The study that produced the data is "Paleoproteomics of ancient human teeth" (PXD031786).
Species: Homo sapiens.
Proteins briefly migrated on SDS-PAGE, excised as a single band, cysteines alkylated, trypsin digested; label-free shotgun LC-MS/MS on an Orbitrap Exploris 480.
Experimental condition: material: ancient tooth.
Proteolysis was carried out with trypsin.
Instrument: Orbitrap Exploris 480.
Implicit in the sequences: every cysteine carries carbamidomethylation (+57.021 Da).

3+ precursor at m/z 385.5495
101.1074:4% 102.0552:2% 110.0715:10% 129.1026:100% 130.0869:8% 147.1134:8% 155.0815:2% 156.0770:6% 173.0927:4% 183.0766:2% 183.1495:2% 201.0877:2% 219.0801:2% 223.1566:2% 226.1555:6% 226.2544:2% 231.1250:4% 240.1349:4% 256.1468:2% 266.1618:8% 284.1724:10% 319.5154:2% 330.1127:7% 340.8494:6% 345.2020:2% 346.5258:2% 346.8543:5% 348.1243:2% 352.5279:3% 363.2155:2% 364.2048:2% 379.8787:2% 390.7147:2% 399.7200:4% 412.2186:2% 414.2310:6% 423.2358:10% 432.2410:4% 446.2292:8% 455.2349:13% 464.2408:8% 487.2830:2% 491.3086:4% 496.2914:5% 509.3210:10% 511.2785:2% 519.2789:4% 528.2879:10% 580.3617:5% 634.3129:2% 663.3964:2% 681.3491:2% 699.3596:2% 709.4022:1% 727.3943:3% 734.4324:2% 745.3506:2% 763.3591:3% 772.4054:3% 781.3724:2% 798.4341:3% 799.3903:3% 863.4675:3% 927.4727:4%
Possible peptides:
  VKEAM[Oxidation]APKHK | 0.99
Theoretical neutral mass: 1153.6278 Da | Cleavages seen: 8 of 9 | Taxon: Bos taurus | Measured neutral mass: 1153.627 Da
Assignments: 101.1074 [immonium K]; 102.0552 [immonium E]; 110.0715 [immonium H]; 129.1026 [y1-H2O+]; 130.0869 [y1-NH3+]; 147.1134 [y1+]; 266.1618 [y2-H2O+]; 284.1724 [y2+]; 330.1127 [internal EAM[Oxidation]-H2O]; 348.1243 [internal EAM[Oxidation]]; 352.5279 [y9+++]; 363.2155 [internal PKH]; 364.2048 [y6++]; 379.8787 [precursor-NH3+++]; 399.7200 [y7++]; 432.2410 [y8-CH4SO++]; 455.2349 [y8-H2O++]; 464.2408 [y8++]; 491.3086 [y4-H2O+]; 496.2914 [y9-CH4SO++]; 509.3210 [y4+]; 519.2789 [y9-H2O++]; 528.2879 [y9++]; 580.3617 [y5+]; 663.3964 [y6-CH4SO+]; 727.3943 [y6+]; 734.4324 [y7-CH4SO+]; 798.4341 [y7+]; 927.4727 [y8+]